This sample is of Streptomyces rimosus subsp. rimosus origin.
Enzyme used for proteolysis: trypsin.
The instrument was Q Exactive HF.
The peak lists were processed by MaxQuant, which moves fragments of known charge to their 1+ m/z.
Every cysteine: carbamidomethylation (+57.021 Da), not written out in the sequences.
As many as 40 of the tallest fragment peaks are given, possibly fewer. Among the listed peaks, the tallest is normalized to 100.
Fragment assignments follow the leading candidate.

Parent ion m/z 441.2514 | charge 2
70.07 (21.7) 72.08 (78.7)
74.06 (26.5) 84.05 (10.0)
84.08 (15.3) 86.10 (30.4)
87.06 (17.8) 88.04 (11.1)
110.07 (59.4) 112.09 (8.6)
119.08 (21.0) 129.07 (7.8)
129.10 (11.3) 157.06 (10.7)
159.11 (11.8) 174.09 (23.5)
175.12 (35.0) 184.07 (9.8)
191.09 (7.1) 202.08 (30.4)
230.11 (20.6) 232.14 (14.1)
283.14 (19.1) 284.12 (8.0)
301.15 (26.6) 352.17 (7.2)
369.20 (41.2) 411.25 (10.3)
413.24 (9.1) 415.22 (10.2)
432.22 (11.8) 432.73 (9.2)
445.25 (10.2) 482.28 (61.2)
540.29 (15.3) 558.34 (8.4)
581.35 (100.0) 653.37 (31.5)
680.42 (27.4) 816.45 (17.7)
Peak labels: imm. V (72.08), imm. L/I (86.10), a1 (87.06), imm. H (110.07), imm. R-17 (112.09), a2 (174.09), y1 (175.12), b2-18 (184.07), b2 (202.08), y2 (232.14), b3-18 (283.14), b3-17 (284.12), b3 (301.15), y3-17 (352.17), y3 (369.20), parent-17^2+ (432.73), y4 (482.28), y5 (581.35), y6 (680.42)
Top hit: NSVVIHGR (confident)
Precursor mass error: +0.4 ppm
Explained intensity: 67%
Source protein: Acetyl-coenzyme A synthetase (acsA4, A0ABY3ZBS0)
Position in protein: 526-533
Precursor neutral mass: 880.488 Da
Order not fixed by the main ion series: N1-S2